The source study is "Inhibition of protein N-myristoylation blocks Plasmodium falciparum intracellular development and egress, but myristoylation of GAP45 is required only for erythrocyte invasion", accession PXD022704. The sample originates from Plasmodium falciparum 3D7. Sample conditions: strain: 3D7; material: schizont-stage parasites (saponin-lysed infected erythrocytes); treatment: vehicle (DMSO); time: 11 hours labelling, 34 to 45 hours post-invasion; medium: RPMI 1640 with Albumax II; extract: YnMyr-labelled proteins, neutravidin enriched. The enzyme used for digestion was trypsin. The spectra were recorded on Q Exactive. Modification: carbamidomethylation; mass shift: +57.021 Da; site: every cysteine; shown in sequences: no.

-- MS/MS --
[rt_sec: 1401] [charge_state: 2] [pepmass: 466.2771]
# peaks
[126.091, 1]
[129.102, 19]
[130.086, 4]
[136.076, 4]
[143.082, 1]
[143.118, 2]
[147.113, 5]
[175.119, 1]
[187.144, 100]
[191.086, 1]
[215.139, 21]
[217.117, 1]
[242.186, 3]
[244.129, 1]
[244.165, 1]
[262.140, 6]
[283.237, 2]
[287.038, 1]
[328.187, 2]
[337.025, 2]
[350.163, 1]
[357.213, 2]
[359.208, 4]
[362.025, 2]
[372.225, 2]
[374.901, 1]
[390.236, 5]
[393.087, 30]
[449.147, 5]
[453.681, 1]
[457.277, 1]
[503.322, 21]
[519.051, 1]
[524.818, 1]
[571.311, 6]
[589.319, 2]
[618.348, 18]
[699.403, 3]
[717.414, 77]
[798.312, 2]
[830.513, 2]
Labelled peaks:
y1: 147.113
y2: 262.140
y3: 390.236
y4: 503.322
y5: 618.348
y6: 717.414
y6++: 359.208
b2: 215.139
y1-H2O: 129.102
y1-NH3: 130.086
y2-H2O: 244.129
y3-H2O: 372.225
y6-H2O: 699.403
a2: 187.144
precursor-H2O++: 457.277
internal IK: 242.186
internal IVD: 328.187
internal DIK: 357.213
Proposed sequence: TIVDIKDK
Probability correct: 99%
Modifications: none
Precursor error: +1.1 ppm
Matched intensity: 80%
Cleavages seen: 6 of 7
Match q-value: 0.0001
Protein: Multidrug resistance protein 1 (PF3D7_0523000, Q7K6A5)
Measured neutral mass: 930.540 Da
Order not fixed by the main ion series: T1-I2